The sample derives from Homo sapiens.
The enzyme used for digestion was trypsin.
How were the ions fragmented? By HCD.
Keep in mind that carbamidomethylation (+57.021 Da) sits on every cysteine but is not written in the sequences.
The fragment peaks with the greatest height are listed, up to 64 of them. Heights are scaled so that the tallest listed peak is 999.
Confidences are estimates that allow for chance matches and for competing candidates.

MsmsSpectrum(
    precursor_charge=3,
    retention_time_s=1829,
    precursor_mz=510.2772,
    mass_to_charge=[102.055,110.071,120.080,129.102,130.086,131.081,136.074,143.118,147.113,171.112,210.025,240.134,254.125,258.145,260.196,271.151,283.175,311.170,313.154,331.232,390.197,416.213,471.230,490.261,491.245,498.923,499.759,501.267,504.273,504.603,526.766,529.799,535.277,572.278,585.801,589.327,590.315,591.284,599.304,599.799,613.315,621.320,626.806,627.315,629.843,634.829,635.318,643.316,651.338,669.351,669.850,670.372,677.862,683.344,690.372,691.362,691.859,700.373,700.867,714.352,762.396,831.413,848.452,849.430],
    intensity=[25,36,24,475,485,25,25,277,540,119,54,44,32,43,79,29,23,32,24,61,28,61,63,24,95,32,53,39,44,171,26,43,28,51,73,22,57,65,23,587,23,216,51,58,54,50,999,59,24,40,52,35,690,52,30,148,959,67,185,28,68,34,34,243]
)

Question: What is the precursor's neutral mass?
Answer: The calculation (m/z − 1.00728) × 3 returns 1527.810 Da.

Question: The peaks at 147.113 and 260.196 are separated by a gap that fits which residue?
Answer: That is a gap of 113.083, so it matches leucine or isoleucine (L/I) (residue mass 113.084).

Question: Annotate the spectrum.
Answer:
147.113,y1 +K
260.196,y2 +L
331.232,y3 +A
529.799,y10 2+
629.843,y12 2+ +AE
271.151,b2 +NR
471.230,b4 +AE
572.278,b5 +T
643.316,b6 +A
714.352,b7 +A
499.759,b9 2+ +QR
535.277,b10 2+ +A
599.799,b11 2+ +E
635.318,b12 2+ +A
691.859,b13 2+ +L
129.102,y1-H2O
130.086,y1-NH3
254.125,b2-NH3
313.154,b6-H2O 2+
491.245,b9-NH3 2+
526.766,b10-NH3 2+
591.284,b11-NH3 2+
626.806,b12-NH3 2+
683.344,b13-NH3 2+
504.273,prec-H2O 3+
504.603,prec-NH3 3+
102.055,imm(E)

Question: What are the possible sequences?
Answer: NRAETAAQRAEALK
Estimated confidence: high, 99%

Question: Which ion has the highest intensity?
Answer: m/z 635.318, ion b12 2+, the first 12 residues (NRAETAAQRAEA), charge 2+.